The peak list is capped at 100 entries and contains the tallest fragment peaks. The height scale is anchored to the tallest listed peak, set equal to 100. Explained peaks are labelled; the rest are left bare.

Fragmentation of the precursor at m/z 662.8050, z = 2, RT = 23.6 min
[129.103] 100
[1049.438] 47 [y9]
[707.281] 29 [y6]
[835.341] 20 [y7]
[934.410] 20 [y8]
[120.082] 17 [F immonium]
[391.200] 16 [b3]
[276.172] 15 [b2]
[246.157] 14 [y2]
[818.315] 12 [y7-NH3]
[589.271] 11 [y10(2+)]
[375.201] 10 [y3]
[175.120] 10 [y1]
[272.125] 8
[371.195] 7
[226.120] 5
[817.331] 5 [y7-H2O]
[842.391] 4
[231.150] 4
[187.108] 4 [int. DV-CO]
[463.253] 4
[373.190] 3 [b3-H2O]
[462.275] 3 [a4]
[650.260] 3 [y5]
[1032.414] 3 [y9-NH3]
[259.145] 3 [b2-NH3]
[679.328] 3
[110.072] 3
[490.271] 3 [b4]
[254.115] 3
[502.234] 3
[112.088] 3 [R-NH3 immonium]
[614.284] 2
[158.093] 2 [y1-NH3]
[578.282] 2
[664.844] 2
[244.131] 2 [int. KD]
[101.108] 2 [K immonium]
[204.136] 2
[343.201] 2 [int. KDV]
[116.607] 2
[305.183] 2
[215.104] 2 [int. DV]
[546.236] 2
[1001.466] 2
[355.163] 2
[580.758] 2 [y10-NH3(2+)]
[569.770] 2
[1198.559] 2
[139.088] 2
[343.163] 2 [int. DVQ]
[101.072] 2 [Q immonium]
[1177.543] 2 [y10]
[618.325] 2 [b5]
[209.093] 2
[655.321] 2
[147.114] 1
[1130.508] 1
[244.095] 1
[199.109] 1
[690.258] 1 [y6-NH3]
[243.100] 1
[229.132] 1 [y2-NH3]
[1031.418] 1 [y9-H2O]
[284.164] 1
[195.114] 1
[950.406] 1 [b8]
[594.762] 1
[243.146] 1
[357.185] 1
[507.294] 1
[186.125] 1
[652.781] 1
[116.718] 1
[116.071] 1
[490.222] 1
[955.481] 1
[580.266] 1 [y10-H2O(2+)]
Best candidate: FKDVQGC(+57.02)DEAR
Reliability: 99%
Chemical formula: C54H85N17O20S
Error: +5.8 ppm
Backbone bonds with an ion: 9 of 10
Organism: Candida albicans
Measured neutral mass: 1323.595 Da
Stretches of unproven order: C7-D8

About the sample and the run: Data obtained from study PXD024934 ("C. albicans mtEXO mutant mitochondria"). Organism of origin: Candida albicans. Recorded for this sample: material: isolated mitochondria; extract: FASP trypsin digest. Digestion protease: trypsin. MS/MS on LTQ Orbitrap Elite, fragmentation by HCD.